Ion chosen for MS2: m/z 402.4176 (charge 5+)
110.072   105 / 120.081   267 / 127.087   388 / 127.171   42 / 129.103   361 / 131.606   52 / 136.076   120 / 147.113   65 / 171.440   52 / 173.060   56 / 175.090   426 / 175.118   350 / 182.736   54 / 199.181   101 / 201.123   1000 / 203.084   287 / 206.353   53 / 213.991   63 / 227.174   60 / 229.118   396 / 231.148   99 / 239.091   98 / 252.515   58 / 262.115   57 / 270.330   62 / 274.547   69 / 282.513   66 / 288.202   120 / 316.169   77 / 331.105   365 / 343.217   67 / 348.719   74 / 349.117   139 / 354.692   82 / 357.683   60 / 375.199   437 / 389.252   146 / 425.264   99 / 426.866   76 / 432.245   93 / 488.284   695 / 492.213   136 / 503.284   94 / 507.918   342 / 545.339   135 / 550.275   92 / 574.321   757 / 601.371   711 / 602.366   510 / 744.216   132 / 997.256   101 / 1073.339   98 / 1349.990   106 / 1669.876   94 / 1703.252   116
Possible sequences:
* [Carbamyl]-TDVKIQWYKDSLLLDK (about even, 50%)
Fragment annotation:
110.072   105 n/a / 120.081   267 n/a / 127.087   388 n/a / 127.171   42 n/a / 129.103   361 y1-H2O / 131.606   52 n/a / 136.076   120 imm. Y / 147.113   65 y1 / 171.440   52 n/a / 173.060   56 n/a / 175.090   426 n/a / 175.118   350 n/a / 182.736   54 n/a / 199.181   101 n/a / 201.123   1000 n/a / 203.084   287 n/a / 206.353   53 n/a / 213.991   63 n/a / 227.174   60 n/a / 229.118   396 n/a / 231.148   99 n/a / 239.091   98 n/a / 252.515   58 n/a / 262.115   57 n/a / 270.330   62 n/a / 274.547   69 n/a / 282.513   66 n/a / 288.202   120 n/a / 316.169   77 n/a / 331.105   365 n/a / 343.217   67 n/a / 348.719   74 n/a / 349.117   139 n/a / 354.692   82 n/a / 357.683   60 n/a / 375.199   437 n/a / 389.252   146 n/a / 425.264   99 n/a / 426.866   76 n/a / 432.245   93 n/a / 488.284   695 n/a / 492.213   136 n/a / 503.284   94 n/a / 507.918   342 n/a / 545.339   135 n/a / 550.275   92 n/a / 574.321   757 n/a / 601.371   711 n/a / 602.366   510 n/a / 744.216   132 n/a / 997.256   101 n/a / 1073.339   98 n/a / 1349.990   106 n/a / 1669.876   94 n/a / 1703.252   116 n/a

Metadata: Sample: Homo sapiens. Cleavage enzyme: trypsin. Precursor fragmentation: HCD.